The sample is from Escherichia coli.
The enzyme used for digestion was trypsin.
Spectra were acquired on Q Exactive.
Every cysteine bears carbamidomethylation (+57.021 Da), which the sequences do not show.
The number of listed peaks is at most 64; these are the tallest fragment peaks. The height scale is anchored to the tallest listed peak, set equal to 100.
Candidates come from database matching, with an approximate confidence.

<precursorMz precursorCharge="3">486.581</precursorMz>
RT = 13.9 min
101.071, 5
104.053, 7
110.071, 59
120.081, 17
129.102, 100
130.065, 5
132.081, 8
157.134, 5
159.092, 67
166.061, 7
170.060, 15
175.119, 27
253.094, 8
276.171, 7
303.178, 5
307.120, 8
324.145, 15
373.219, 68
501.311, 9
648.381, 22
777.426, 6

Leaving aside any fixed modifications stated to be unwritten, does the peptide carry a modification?
The answer is no.

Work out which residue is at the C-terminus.
R, that is, arginine.

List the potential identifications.
WHDNKEFKPTR
Confidence in the match: secure

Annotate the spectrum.
- 110.071: imm(H)
- 120.081: imm(F)
- 159.092: imm(W)
- 175.119: y_1
- 253.094: int(HD)
- 276.171: int(FK)
- 324.145: b_2
- 373.219: y_3
- 501.311: y_4
- 648.381: y_5
- 777.426: y_6

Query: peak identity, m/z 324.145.
The signal at m/z 324.145 is annotated b_2: the first 2 residues (WH), charge 1+.

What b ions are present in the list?
b2.

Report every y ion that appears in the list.
y1, y3, y4, y5 and y6.